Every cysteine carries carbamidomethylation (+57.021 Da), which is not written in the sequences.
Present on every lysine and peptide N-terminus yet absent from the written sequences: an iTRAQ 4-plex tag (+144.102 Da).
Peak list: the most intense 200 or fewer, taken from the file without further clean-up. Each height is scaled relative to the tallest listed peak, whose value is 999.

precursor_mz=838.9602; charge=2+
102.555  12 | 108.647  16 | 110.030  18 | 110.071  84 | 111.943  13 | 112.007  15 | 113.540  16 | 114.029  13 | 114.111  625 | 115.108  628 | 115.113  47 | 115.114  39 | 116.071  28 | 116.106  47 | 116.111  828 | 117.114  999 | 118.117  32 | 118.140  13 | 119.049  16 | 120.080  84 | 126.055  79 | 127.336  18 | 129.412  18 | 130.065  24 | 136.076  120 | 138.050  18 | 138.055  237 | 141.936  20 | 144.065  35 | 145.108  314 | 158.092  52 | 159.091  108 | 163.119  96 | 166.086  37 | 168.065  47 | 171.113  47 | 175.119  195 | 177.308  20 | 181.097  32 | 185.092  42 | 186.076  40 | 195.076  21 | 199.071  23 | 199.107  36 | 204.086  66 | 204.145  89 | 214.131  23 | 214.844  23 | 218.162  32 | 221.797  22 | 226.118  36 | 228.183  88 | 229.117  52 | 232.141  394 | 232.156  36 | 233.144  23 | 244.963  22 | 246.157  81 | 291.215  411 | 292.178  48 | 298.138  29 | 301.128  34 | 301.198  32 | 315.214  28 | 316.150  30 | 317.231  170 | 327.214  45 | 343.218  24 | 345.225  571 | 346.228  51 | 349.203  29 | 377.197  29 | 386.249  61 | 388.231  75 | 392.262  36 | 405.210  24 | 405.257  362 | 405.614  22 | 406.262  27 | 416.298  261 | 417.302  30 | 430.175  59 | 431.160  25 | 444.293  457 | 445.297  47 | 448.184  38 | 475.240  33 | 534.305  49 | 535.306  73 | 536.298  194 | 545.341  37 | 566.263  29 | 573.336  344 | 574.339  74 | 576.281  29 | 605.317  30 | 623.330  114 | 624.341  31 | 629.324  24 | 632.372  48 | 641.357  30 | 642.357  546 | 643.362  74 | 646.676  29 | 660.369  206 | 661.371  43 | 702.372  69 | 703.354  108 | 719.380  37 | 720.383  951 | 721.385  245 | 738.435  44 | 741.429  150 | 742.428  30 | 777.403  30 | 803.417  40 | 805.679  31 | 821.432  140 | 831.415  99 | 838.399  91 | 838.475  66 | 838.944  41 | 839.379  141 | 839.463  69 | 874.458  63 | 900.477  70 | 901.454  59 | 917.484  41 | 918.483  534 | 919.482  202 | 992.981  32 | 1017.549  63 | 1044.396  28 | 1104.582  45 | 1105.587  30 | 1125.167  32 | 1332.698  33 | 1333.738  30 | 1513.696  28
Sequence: SLVESVPTPSMNK
Estimated confidence: very high
Modifications: only the fixed ones | Elemental formula: C67[13C]6H125N17[15N]2O23S | Theoretical neutral mass: 1675.9058 Da | Intensity explained: 76% | Backbone bonds with an ion: 12 of 12 | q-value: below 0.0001 | Source protein: Inorganic pyrophosphatase 2, mitochondrial (Ppa2, Q91VM9) | Residues: 304-316 | Residues the ladder does not order: none
Annotated peaks: y1+ at 291.215; y2+ at 405.257; y3+ at 536.298; y4+ at 623.330; y5+ at 720.383; y6+ at 821.432; y7+ at 918.483; y8+ at 1017.549; y9+ at 1104.582; y11+ at 1332.698; b1+ at 232.141; b2+ at 345.225; b3+ at 444.293; b4+ at 573.336; b5+ at 660.369; y2-NH3+ at 388.231; y4-H2O+ at 605.317; y5-H2O+ at 702.372; y5-NH3+ at 703.354; y6-H2O+ at 803.417; y7-H2O+ at 900.477; y7-NH3+ at 901.454; b2-H2O+ at 327.214; b5-H2O+ at 642.357; b6-H2O+ at 741.429; a1+ at 204.145; a2+ at 317.231; a3+ at 416.298; a4+ at 545.341; a5+ at 632.372; int PT-CO at 171.113; int PT-H2O at 181.097; int PS at 185.092; int PT at 199.107; int VE at 229.117; int VES-H2O at 298.138; int VES at 316.150; int PSMN at 430.175; intact tag at 145.108; reporter at 114.111; reporter at 115.108; reporter at 115.113; reporter at 115.114; reporter at 116.106; reporter at 116.111; reporter at 117.114; reporter isotope at 118.117; b1+ isotope at 233.144; b2+ isotope at 346.228; y2+ isotope at 406.262; a3+ isotope at 417.302; b3+ isotope at 445.297; b4+ isotope at 574.339; b5-H2O+ isotope at 643.362; b5+ isotope at 661.371; y5+ isotope at 721.385; b6-H2O+ isotope at 742.428; y7+ isotope at 919.482; y9+ isotope at 1105.587

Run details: Organism(s): Mus musculus. Recorded for this sample: material: sperm; itraq mix: Cmtm4 knockout and wild type. Digestion enzyme: trypsin. Instrument = Q Exactive.